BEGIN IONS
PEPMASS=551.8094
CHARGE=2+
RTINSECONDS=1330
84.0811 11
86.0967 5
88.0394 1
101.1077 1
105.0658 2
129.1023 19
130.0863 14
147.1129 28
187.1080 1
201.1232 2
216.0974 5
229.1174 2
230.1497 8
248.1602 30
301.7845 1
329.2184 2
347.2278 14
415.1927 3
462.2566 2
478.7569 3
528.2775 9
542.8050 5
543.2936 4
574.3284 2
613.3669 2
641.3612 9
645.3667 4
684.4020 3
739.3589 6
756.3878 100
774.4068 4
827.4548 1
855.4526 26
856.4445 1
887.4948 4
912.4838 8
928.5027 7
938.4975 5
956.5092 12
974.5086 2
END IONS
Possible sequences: {"REELLDVTK": 0.99}
Modified residues: none; Calculated monoisotopic mass: 1101.6030 Da; Mass error: +1.1 ppm; Explained intensity: 90%; Bonds covered: 6 of 8; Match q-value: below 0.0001; Organism: Sordaria macrospora; Neutral mass: 1101.604 Da; Order not fixed by the main ion series: R1-E3
Peak assignments: 756.39 -> b6, 248.16 -> y2, 147.11 -> y1, 855.45 -> b7, 129.10 -> y1-18, 347.23 -> y3, 130.09 -> y1-17, 956.51 -> b8, 84.08 -> imm(K-17), 528.28 -> b4, 641.36 -> b5, 230.15 -> y2-18, 928.50 -> y8-18, 739.36 -> b6-17, 86.10 -> imm(L/I), 938.50 -> b8-18, 542.81 -> parent-18(2+), 543.29 -> parent-17(2+), 478.76 -> b8(2+), 415.19 -> b3, 613.37 -> a5, 229.12 -> internal LD, 462.26 -> y4, 201.12 -> internal VT, 329.22 -> y3-18, 101.11 -> imm(K), 88.04 -> imm(D)

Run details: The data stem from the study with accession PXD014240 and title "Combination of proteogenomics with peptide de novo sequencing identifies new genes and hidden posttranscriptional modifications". The specimen is from Sordaria macrospora. The sample: strain: R19027 (wild type); genotype: wild type; genome: PRJNA391581; material: mycelium; time: 7 days; medium: BMM liquid medium; method: trypsin digestion, pH 8. Digestion was done with trypsin.